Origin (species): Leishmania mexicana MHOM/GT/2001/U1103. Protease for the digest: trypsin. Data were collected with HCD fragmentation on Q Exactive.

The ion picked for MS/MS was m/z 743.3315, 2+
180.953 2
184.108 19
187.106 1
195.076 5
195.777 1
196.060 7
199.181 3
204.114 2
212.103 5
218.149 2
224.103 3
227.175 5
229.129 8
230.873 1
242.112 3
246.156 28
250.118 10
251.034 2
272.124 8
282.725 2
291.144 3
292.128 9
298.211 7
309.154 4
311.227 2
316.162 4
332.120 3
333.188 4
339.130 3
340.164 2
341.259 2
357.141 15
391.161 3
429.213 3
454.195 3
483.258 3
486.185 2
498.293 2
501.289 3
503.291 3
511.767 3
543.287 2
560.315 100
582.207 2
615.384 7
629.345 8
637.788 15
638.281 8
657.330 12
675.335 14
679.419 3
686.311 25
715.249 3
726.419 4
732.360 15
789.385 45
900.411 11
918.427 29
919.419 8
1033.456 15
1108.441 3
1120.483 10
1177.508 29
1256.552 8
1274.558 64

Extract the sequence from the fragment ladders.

Precursor record: m/z 743.3315 | charge 2+ | neutral mass 1484.648 Da.

y series, C-terminal residue first, counted from water plus a proton (19.018):
y2 246.156: +227.138 = possibly A + R, or L/I + N, or Q + V (order not shown)
y3 333.188: +87.032 = S
y5 503.291: +170.103 = possibly A + V, or G + L/I (order not shown)
y6 560.315: +57.024 = G
y7 675.335: +115.020 = a mass that would fit D
y8 732.360: +57.025 = G
y9 789.385: +57.025 = G
y10 918.427: +129.042 = E
y11 1033.456: +115.029 = D
y12 1120.483: +87.027 = S
y13 1177.508: +57.025 = G
y14 1274.558: +97.050 = P
From the last y ion to the intact peptide (MH+): 211.10 = possibly N + P (order not shown)

b series from the N-terminal end, starting value H+ (1.007):
b2 212.103: +211.096 = possibly N + P (order not shown)
b3 309.154: +97.051 = P

Partial sequence: [gap 211.096]PGSDEGG[gap 115.020]G[gap 170.103]S[gap 227.138].

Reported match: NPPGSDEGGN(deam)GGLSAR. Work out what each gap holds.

NP accounts for the 211.096 gap (calc. 211.096).
N(deam) accounts for the 115.020 gap (calc. 115.027).
GL accounts for the 170.103 gap (calc. 170.106).
AR accounts for the 227.138 gap (calc. 227.138).
Total: 1484.649 Da calculated, 1484.648 Da from the precursor.

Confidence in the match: 99%
Fragment assignments:
184.108,a2
195.076,b2-NH3
212.103,b2
224.103,PGS-H2O internal
229.129,y2-NH3
242.112,PGS internal
246.156,y2
291.144,b3-H2O
292.128,b3-NH3
309.154,b3
316.162,y3-NH3
333.188,y3
357.141,PGSD internal
454.195,PPGSD internal
486.185,PGSDE internal
503.291,y5
543.287,y6-NH3
560.315,y6
637.788,y14++
657.330,y7-H2O
675.335,y7
686.311,y15++
732.360,y8
789.385,y9
900.411,y10-H2O
918.427,y10
1033.456,y11
1120.483,y12
1177.508,y13
1256.552,y14-H2O
1274.558,y14